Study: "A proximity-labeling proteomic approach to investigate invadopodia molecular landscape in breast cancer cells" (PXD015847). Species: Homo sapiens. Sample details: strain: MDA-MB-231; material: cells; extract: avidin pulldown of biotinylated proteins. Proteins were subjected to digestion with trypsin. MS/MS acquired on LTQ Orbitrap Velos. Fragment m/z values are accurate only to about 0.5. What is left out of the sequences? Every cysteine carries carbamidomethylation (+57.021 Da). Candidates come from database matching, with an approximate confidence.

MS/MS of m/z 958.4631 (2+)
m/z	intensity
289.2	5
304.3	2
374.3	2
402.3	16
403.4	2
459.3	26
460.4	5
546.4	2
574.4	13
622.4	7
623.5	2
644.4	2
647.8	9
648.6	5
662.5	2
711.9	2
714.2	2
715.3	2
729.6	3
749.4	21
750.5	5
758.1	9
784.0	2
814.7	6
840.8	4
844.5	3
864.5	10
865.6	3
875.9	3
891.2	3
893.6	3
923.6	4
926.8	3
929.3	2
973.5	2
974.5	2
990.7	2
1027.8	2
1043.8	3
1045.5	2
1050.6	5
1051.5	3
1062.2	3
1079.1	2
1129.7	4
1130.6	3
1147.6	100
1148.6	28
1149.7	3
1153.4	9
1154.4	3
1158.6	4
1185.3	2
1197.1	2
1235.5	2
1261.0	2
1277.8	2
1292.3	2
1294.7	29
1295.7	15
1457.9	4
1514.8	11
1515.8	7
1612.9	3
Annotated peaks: 289.2 is b2+, 304.3 is y2+, 374.3 is a3+, 402.3 is b3+, 403.4 is b3+ 13C, 459.3 is b4+, 460.4 is b4+ 13C, 574.4 is y9++, 622.4 is b5+, 623.5 is b5+ 13C, 644.4 is y5-H2O+, 647.8 is y10++, 662.5 is y5+, 729.6 is y11++, 749.4 is y6+, 750.5 is y6+ 13C, 758.1 is y12++, 814.7 is y13++, 864.5 is y7+, 865.6 is y7+ 13C, 1050.6 is y8+, 1051.5 is y8+ 13C, 1129.7 is y9-H2O+, 1147.6 is y9+, 1148.6 is y9+ 13C, 1294.7 is y10+, 1295.7 is y10+ 13C, 1457.9 is y11+, 1514.8 is y12+, 1515.8 is y12+ 13C, 1612.9 is b13+
Matches:
- [Formyl]-FLLGYFPWDSTKEER: 0.90
Formula: C91H126N20O26 | Theoretical neutral mass: 1914.9152 Da | Precursor error: -1.9 ppm | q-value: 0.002 | Protein: TBC1 domain family member 15 (TBC1D15, Q8TC07) | Protein positions: 358-372 | Organism: Homo sapiens | Neutral mass: 1914.912 Da